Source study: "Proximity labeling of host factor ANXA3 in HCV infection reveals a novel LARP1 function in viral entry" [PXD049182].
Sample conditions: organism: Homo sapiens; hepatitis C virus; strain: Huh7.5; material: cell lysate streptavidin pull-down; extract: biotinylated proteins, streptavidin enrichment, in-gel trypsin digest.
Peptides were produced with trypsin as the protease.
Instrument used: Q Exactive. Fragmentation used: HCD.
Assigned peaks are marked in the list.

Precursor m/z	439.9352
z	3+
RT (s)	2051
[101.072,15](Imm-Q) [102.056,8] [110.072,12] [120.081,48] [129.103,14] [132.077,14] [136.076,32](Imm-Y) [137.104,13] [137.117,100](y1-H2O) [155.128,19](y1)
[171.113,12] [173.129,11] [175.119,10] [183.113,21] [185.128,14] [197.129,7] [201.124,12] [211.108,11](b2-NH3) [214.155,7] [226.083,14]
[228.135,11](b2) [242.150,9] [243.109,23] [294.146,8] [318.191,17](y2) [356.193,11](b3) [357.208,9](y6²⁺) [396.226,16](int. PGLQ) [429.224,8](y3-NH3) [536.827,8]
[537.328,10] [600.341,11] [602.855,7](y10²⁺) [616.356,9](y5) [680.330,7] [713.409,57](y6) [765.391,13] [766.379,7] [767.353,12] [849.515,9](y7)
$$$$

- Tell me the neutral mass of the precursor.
  (m/z − 1.00728) × 3 = 1316.784 Da.

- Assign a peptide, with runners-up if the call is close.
  LNQLK[+8.0142]PGLQYK[+8.0142]
Probability: 99%

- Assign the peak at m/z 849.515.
  m/z: 849.515 | Ion: y7 | Description: the last 7 residues (KPGLQYK), charge 1+

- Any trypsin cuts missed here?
  No missed sites.